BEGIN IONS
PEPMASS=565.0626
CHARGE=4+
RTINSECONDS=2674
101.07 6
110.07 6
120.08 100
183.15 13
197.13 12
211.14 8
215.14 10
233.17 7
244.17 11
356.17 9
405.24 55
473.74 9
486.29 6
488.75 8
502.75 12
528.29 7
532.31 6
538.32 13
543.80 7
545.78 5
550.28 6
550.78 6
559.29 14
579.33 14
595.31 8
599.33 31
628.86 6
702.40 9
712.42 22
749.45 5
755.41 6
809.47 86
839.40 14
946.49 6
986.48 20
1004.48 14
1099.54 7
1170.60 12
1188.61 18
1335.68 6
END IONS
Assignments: 244.17 is y2; 528.29 is y4; 599.33 is y5; 712.42 is y6; 809.47 is y7; 405.24 is y7++; 1004.48 is b9; 502.75 is b9++; 559.29 is b10++; 1188.61 is b11; 1335.68 is b12; 839.40 is b8-H2O; 550.28 is b10-H2O++; 550.78 is b10-NH3++; 1170.60 is b11-H2O; 215.14 is a2; 183.15 is int(IP-CO); 211.14 is int(IP); 356.17 is int(AFH); 101.07 is imm(Q); 110.07 is imm(H); 120.08 is imm(F)
Interpretation: ELQDRTGGFLAFIPLAFHPK
Posterior probability: 0.90
Calculated monoisotopic mass: 2256.2055 Da; Intensity explained: 75%; Bonds covered: 9 of 19; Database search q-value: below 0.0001; Source protein: Aminodeoxyfutalosine synthase (mqnE, A0A1M6J679); Position in protein: 240-259; Order taken from the database: E1-F9, F17-H18, P19-K20

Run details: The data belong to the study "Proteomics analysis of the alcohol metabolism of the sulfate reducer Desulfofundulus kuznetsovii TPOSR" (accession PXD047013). The biological material was derived from Desulfofundulus sp. TPOSR. Experimental condition: strain: TPOSR (DSM 110707); genome: GCF_011393055.1; material: cells; treatment: lactate (20 mM) as electron donor; time: mid-exponential phase. Peptides were generated by digestion with trypsin. How were the spectra acquired? On Orbitrap Exploris 480, using HCD.